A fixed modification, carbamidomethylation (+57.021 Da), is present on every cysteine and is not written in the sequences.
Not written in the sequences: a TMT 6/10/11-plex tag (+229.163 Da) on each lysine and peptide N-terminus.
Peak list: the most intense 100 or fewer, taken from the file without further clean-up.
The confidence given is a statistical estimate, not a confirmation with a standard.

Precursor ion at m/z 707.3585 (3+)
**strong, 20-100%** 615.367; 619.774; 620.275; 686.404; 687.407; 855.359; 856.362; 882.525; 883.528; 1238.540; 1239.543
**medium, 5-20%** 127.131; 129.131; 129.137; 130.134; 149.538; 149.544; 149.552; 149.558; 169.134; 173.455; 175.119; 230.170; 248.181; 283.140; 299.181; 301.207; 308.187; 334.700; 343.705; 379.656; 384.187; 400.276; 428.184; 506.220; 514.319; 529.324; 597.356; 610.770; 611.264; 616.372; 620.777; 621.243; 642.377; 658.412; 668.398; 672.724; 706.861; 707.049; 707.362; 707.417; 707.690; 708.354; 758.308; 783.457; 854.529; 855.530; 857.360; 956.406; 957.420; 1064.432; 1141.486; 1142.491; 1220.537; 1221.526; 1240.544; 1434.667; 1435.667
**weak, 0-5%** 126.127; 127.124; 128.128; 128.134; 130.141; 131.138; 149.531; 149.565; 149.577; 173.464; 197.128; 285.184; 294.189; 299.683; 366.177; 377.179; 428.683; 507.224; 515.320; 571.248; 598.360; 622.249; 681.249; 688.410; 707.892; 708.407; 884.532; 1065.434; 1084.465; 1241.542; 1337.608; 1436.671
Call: AVNTAPVPGQTPHDESDR, 99%
Modified residues: only the fixed ones; Elemental formula: C86[13C]4H143N26[15N]O32; Bonds covered: 16 of 17; From protein: Synaptotagmin-7 (SYT7, O43581); Protein positions: 79-96; Residues the ladder does not order: S16-D17
Annotated peaks: 126.127: reporter ion | 127.124: reporter ion | 127.131: reporter ion | 128.128: reporter ion | 128.134: reporter ion | 129.131: reporter ion | 129.137: reporter ion | 130.134: reporter ion | 130.141: reporter ion | 131.138: reporter ion | 169.134: internal-PV-CO | 175.119: y1 | 197.128: internal-PV | 230.170: intact tag | 283.140: internal-PGQ | 301.207: b1 | 377.179: y3 | 379.656: y6²⁺ | 384.187: internal-NTAP | 400.276: b2 | 428.184: y7²⁺ | 428.683: y7²⁺ 13C | 506.220: y4 | 507.224: y4 13C | 514.319: b3 | 515.320: b3 13C | 571.248: y10²⁺ | 597.356: b4-H2O | 598.360: b4-H2O 13C | 610.770: y11-H2O²⁺ | 611.264: y11-NH3²⁺ | 615.367: b4 | 616.372: b4 13C | 619.774: y11²⁺ | 620.275: y11²⁺ 13C | 620.777: y11²⁺ 13C2 | 621.243: y5 | 622.249: y5 13C | 658.412: a5 | 668.398: b5-H2O | 681.249: internal-PHDESD | 686.404: b5 | 687.407: b5 13C | 688.410: b5 13C2 | 707.362: p³⁺ | 707.690: p³⁺ 13C | 758.308: y6 | 783.457: b6 | 854.529: a7 | 855.359: y7 | 855.530: a7 13C | 856.362: y7 13C | 857.360: y7 13C2 | 882.525: b7 | 883.528: b7 13C | 884.532: b7 13C2 | 956.406: y8 | 1084.465: y9 | 1141.486: y10 | 1142.491: y10 13C | 1220.537: y11-H2O | 1238.540: y11 | 1239.543: y11 13C | 1240.544: y11 13C2 | 1241.542: y11 13C3 | 1337.608: y12 | 1434.667: y13 | 1435.667: y13 13C | 1436.671: y13 13C2

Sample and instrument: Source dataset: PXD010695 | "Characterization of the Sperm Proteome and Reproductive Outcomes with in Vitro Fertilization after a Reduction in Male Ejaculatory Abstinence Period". Organism: Homo sapiens. The sample: material: sperm from semen; clinical group: normal. Peptides were produced with trypsin as the protease. MS instrument: Orbitrap Fusion | fragmentation: HCD.